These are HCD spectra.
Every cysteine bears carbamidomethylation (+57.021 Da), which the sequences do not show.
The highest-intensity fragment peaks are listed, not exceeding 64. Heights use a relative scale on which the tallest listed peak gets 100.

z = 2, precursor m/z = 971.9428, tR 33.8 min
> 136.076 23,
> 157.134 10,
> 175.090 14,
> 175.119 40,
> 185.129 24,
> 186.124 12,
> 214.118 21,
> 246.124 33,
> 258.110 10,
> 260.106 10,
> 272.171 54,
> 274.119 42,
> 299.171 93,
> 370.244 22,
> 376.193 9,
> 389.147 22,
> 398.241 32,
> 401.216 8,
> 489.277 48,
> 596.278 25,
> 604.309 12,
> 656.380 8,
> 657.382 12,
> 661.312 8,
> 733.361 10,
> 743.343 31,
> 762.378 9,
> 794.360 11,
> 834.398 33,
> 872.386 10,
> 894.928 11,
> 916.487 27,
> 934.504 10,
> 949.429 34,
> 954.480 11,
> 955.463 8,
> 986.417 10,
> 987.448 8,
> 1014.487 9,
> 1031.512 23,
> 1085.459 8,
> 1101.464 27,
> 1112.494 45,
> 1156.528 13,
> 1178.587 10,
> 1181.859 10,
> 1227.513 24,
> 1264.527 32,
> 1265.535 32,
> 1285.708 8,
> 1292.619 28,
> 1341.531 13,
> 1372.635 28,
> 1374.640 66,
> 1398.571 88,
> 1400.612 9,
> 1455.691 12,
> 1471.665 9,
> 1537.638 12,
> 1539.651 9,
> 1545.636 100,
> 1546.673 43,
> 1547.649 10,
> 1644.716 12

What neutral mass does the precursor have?
1941.871 Da. Working: subtract the proton mass 1.00728 from the m/z, then multiply by 2.

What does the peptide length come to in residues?
Its length is 18 residues.

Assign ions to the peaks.
136.076 (Imm-Y), 157.134 (a2), 175.119 (y1), 185.129 (b2), 186.124 (internal-NV-CO), 214.118 (internal-NV), 299.171 (b3), 370.244 (a4), 398.241 (b4), 489.277 (y5), 604.309 (y6), 733.361 (y7), 834.398 (y8), 949.429 (y9), 1112.494 (y10), 1227.513 (y11), 1341.531 (y12), 1398.571 (y13), 1545.636 (y14), 1644.716 (y15)

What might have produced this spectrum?
ALNVFGNDYDTEDGTGVR
Probability: 99%
Alternatives: none

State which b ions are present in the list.
b2, b3 and b4.